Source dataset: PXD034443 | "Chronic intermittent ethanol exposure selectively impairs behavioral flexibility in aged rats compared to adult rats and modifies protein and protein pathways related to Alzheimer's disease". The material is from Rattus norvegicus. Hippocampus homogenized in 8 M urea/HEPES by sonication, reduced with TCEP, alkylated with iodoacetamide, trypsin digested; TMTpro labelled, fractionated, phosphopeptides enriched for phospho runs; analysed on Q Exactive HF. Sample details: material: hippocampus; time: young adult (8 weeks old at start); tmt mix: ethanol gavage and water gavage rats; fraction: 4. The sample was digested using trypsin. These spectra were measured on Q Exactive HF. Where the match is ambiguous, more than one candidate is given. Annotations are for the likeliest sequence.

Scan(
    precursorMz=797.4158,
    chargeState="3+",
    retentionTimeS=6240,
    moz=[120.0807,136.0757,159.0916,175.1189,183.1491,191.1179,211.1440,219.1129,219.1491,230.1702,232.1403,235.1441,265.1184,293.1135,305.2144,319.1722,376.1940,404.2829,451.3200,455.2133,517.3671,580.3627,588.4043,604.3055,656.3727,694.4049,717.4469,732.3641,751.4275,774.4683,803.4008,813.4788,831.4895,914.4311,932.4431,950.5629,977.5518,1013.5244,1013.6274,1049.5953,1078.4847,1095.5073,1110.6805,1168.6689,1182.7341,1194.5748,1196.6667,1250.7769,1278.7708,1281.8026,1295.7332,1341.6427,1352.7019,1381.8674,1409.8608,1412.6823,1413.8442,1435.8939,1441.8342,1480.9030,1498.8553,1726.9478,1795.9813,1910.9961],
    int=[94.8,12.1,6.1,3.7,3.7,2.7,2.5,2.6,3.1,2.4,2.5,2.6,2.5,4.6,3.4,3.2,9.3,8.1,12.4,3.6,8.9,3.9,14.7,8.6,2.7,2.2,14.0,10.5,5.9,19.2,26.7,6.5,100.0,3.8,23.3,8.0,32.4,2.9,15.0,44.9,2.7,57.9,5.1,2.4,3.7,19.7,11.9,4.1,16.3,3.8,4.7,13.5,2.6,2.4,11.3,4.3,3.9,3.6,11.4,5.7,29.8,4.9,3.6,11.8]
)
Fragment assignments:
* 175.1189 = y1 +R
* 232.1403 = y2 +G
* 319.1722 = y3 +S
* 376.1940 = y4 +G
* 604.3055 = y6 +DL
* 732.3641 = y7 +Q
* 803.4008 = y8 +A
* 932.4431 = y9 +E
* 1095.5073 = y10 +Y
* 1194.5748 = y11 +V
* 1341.6427 = y12 +F
* 1412.6823 = y13 +A
* 404.2829 = b1 +(tmtpro)-V
* 517.3671 = b2 +L
* 588.4043 = b3 +A
* 717.4469 = b4 +E
* 774.4683 = b5 +G
* 831.4895 = b6 +G
* 1049.5953 = b8 +FA
* 1196.6667 = b9 +F
* 1295.7332 = b10 +V
* 914.4311 = y9-H2O
* 1078.4847 = y10-NH3
* 813.4788 = b6-H2O
* 1168.6689 = a9
* 191.1179 = internal FA-CO
* 219.1129 = internal FA
* 265.1184 = internal YE-CO
* 293.1135 = internal YE
* 120.0807 = immonium F
* 136.0757 = immonium Y
* 305.2144 = intact tag
Leading candidate: (tmtpro)-VLAEGGFAFVYEAQDLGSGR
How sure: confident, 99%
Other contenders: nothing close
Molecular formula: C102[13C]7H165N25[15N]2O33; Theoretical neutral mass: 2389.2239 Da; Precursor error: +0.7 ppm; Explained intensity: 70%; Backbone bonds with an ion: 18 of 19; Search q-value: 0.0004